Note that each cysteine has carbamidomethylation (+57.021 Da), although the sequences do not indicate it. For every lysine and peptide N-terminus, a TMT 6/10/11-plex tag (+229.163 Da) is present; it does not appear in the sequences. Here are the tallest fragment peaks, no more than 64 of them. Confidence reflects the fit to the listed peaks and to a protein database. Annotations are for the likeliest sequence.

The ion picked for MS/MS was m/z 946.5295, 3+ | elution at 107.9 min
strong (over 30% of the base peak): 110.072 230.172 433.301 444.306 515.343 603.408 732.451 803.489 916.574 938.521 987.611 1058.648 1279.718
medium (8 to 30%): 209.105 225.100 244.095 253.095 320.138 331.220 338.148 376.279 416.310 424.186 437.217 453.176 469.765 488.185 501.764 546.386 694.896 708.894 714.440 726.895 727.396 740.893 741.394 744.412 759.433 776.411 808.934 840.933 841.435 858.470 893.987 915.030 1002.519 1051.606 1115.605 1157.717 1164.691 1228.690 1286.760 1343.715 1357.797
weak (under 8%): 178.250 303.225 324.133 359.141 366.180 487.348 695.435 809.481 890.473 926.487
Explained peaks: y1 +K at 376.28, y2 +G at 433.30, y3 +I at 546.39, y4 +G at 603.41, y5 +E at 732.45, y6 +A at 803.49, y7 +L at 916.57, y8 +A at 987.61, y9 +A at 1058.65, y10 +V at 1157.72, y11 +E at 1286.76, y12 +A at 1357.80, b1 +T at 331.22, b2 +I at 444.31, b3 +A at 515.34, b5 +PM[Oxidation] at 759.43, b7 +NE at 1002.52, b8 +I at 1115.61, b9 +L at 1228.69, b10 +D at 1343.72, b11++ +H at 740.89, b12++ +A at 776.41, b13++ +E at 840.93, b14++ +V at 890.47, y5-H2O at 714.44, b5-CH4SO at 695.44, b6-CH4SO at 809.48, b7-CH4SO at 938.52, b8-CH4SO at 1051.61, b9-CH4SO at 1164.69, b10-CH4SO at 1279.72, a1 at 303.23, a2 at 416.31, a3 at 487.35, int HA at 209.11, int DH-CO at 225.10, int NE at 244.10, int DH at 253.10, int HAE-H2O at 320.14, int DHA at 324.13, int HAE at 338.15, int PM[Oxidation]N at 359.14, int LDH at 366.18, int LDHA at 437.22, int DHAE at 453.18, int PM[Oxidation]NE at 488.19, immonium H at 110.07, cleaved tag at 230.17, b11++ 13C at 741.39, b13++ 13C at 841.44
Proposed sequence: TIAPM[Oxidation]NEILDHAEVAALAEGIGK (prob. 0.99)
Modified residues: oxidation on M5 | Molecular formula: C119[13C]8H211N29[15N]2O39S | Precursor error: +9.0 ppm | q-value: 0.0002 | Protein match: L-seryl-tRNA(Sec) selenium transferase (selA, B8FUK2) | Residues: 13-35 | Taxon: Desulfitobacterium hafniense | Residues the ladder does not order: P4-M5, N6-E7

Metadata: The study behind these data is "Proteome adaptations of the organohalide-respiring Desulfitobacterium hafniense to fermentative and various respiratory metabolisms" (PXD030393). The sample comes from Desulfitobacterium hafniense DCB-2. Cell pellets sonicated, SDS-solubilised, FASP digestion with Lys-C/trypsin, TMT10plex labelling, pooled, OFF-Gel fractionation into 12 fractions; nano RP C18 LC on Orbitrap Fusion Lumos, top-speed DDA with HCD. Sample details: strain: DCB-2; material: cells; extract: OFF-Gel peptide fraction; fraction: 02. The digesting enzyme was trypsin. Setup: Orbitrap Fusion Lumos, HCD.